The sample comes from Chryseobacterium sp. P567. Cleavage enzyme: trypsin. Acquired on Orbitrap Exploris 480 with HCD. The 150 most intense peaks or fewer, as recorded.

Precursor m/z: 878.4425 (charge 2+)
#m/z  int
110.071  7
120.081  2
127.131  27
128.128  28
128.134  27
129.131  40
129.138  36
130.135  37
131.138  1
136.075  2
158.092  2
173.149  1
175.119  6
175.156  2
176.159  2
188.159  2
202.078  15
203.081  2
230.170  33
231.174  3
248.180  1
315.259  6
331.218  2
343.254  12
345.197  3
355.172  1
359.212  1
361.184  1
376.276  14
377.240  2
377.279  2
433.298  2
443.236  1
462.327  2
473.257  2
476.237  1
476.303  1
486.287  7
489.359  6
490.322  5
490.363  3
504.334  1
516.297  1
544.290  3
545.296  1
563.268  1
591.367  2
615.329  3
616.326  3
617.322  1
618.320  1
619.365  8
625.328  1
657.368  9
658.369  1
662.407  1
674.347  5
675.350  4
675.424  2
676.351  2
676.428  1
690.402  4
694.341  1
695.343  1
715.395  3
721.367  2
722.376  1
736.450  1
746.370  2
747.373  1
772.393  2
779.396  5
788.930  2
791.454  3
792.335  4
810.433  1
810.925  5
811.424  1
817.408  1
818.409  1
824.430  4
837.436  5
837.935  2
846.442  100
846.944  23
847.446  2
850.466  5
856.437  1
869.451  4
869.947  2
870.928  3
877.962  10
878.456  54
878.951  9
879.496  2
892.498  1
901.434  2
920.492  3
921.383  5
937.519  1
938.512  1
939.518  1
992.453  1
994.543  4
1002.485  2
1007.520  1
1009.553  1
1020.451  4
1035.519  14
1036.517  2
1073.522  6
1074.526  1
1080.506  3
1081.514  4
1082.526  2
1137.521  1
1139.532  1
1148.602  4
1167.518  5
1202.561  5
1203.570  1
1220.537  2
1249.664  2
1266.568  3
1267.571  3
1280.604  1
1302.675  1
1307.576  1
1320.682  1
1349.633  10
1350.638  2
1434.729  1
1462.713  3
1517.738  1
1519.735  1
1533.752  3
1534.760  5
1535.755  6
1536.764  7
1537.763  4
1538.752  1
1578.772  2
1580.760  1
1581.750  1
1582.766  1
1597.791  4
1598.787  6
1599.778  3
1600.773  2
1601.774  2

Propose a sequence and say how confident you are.
* (+229.16)-LFEATEDITANM(+15.99)R (0.99)

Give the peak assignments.
F immonium = 120.081 | reporter = 127.131 | reporter = 128.128 | reporter = 128.134 | reporter = 129.131 | reporter = 129.138 | reporter = 130.135 | reporter = 131.138 | y(1)-NH3 = 158.092 | y(1) = 175.119 | tag ion = 230.170 | tag ion isotope = 231.174 | a(1) = 315.259 | b(1) = 343.254 | y(6)^2 = 361.184 | y(4)-CH4SO = 443.236 | a(2) = 462.327 | b(2) = 490.322 | a(3) = 591.367 | b(3) = 619.365 | y(6)-CH4SO = 657.368 | y(6)-CH4SO isotope = 658.369 | a(4) = 662.407 | b(4) = 690.402 | y(6) = 721.367 | y(6) isotope = 722.376 | y(7)-CH4SO = 772.393 | b(5) = 791.454 | precursor-CH4SO^2 = 846.442 | precursor-CH4SO^2 isotope = 846.944 | precursor-CH4SO^2 2nd isotope = 847.446 | a(6) = 892.498 | y(8)-CH4SO = 901.434 | b(6) = 920.492 | y(9)-CH4SO = 1002.485 | a(7) = 1007.520 | b(7) = 1035.519 | b(7) isotope = 1036.517 | y(10)-CH4SO = 1073.522 | y(10)-CH4SO isotope = 1074.526 | y(10) = 1137.521 | b(8) = 1148.602 | y(11)-CH4SO = 1202.561 | y(11)-CH4SO isotope = 1203.570 | y(11) = 1266.568 | y(11) isotope = 1267.571 | b(10)-H2O = 1302.675 | b(10) = 1320.682 | y(12)-CH4SO = 1349.633 | y(12)-CH4SO isotope = 1350.638 | b(11) = 1434.729

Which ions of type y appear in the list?
y1, y6, y10 and y11.

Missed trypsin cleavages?
No missed cleavages.

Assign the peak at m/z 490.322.
m/z 490.322: b(2), the first 2 residues (LF), charge 1+.